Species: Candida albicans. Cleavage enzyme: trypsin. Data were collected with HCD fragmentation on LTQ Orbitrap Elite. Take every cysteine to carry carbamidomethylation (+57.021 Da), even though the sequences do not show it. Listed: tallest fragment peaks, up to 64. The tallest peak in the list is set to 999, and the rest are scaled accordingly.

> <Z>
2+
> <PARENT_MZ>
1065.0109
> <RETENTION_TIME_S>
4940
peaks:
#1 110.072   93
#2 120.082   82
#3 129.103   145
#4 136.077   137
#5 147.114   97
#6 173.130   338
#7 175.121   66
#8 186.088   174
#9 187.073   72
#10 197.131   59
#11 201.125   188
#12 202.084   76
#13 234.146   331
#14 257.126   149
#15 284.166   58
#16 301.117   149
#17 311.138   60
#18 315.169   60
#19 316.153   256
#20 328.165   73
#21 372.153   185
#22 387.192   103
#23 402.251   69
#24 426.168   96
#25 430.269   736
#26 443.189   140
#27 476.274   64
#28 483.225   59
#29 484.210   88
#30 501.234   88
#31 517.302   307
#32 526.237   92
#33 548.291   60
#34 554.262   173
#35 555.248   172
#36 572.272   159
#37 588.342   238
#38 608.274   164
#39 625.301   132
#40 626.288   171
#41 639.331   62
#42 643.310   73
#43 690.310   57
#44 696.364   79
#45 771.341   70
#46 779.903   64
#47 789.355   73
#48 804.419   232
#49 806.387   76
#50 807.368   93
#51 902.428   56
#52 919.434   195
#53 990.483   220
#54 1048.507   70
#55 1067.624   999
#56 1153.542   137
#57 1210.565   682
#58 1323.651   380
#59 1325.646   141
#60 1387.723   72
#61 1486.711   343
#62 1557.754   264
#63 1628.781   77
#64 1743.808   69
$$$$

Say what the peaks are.
y1 +K (147.114), y2 +S (234.146), y4 +PV (430.269), y5 +S (517.302), y6 +A (588.342), y8 +SE (804.419), y10 +AD (990.483), y11 +Y (1153.542), y13 +LG (1323.651), y14 +Y (1486.711), y15 +A (1557.754), y16 +A (1628.781), b2 +TV (201.125), b3 +D (316.153), b4 +A (387.192), b5 +N (501.234), b6 +A (572.272), b7 +A (643.310), y1-H2O (129.103), y16-NH3 2+ (806.387), b5-H2O (483.225), b5-NH3 (484.210), b6-H2O (554.262), b6-NH3 (555.248), b7-H2O (625.301), b7-NH3 (626.288), b9-NH3 (902.428), a2 (173.130), internal-AN (186.088), internal-DA (187.073), internal-PV (197.131), internal-ANA (257.126), internal-DAN (301.117), internal-ANAA (328.165), internal-DANA (372.153), imm(Y) (136.077)

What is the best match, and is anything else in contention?
* TVDANAAYLGYADSEASPVSK, 99%

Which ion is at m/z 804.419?
It is y8 at m/z 804.419: the last 8 residues (SEASPVSK), charge 1+.

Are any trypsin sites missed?
No, none.

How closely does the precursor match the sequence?
Taking 1065.0053 as the calculated m/z, the error equals +5.3 ppm.

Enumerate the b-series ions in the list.
b2, b3, b4, b5, b6 and b7.